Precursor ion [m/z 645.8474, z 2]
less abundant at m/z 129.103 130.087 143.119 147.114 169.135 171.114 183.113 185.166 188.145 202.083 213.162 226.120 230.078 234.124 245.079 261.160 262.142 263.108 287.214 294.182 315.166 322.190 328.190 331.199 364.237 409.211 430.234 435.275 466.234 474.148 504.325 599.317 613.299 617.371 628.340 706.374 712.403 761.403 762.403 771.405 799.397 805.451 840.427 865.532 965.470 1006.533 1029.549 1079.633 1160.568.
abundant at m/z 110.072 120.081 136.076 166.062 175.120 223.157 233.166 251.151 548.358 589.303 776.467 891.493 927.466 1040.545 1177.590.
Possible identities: {"IHLSNLFGFDK": "high"}
PTMs: none
Chemical formula: C61H91N15O16
Calculated mass: 1289.6768 Da
Precursor mass error: +2.7 ppm
Bond coverage: 9 of 10
Source protein: DNA-directed RNA polymerase, mitochondrial (RPO41, P13433)
Interpreted peaks:
110.072 imm(H)
120.081 imm(F)
129.103 y1-H2O
130.087 y1-NH3
147.114 y1
202.083 internal SN
223.157 a2
233.166 internal LF-CO
251.151 b2
261.160 internal LF
262.142 y2
315.166 internal LSN
364.237 b3
409.211 y3
466.234 y4
589.303 y10++
613.299 y5
840.427 y7
927.466 y8
1029.549 b9
1040.545 y9
1160.568 y10-NH3
1177.590 y10

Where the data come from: In terms of species, the sample is from Saccharomyces cerevisiae. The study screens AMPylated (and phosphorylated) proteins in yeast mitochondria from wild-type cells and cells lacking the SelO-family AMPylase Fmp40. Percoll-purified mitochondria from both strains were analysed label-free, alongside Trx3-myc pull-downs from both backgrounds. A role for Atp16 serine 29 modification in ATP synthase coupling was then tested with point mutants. The peptides come from proteins digested with trypsin. These are HCD spectra.